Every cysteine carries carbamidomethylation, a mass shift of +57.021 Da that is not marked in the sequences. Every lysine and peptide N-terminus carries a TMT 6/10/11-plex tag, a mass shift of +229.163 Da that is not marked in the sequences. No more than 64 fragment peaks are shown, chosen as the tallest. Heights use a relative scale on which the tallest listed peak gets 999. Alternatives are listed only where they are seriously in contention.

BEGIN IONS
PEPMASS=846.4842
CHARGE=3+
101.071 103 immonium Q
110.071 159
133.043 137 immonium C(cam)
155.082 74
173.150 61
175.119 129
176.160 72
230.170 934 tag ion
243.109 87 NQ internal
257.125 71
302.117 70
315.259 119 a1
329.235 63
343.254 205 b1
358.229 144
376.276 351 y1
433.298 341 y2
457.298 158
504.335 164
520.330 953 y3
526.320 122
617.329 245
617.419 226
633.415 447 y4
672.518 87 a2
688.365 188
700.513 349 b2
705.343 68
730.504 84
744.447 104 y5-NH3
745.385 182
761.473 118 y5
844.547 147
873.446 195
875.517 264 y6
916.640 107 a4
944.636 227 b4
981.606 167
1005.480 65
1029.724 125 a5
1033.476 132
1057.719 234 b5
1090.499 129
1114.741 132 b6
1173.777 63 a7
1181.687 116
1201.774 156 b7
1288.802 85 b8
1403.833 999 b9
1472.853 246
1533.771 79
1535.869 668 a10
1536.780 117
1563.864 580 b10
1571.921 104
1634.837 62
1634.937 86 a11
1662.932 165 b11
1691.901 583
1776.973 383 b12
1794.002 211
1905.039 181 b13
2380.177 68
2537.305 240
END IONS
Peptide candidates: {"LKPFLGSSDCVNQISGK": "99%"}
Monoisotopic mass: 2536.4292 Da
Intensity explained: 64%
Backbone bonds with an ion: 15 of 16
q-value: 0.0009
Residues the ladder does not order: P3-F4

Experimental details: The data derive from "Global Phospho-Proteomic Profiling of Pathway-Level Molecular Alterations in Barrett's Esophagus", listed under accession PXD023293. The sample was prepared from Homo sapiens. Recorded for this sample: material: esophageal biopsy; multiplexed: Barrett's esophagus, paired adjacent normal and non-Barrett's control biopsies. Protease used: trypsin. Instrument used: Q Exactive HF-X. The peak lists were processed by MaxQuant, which moves fragments of known charge to their 1+ m/z.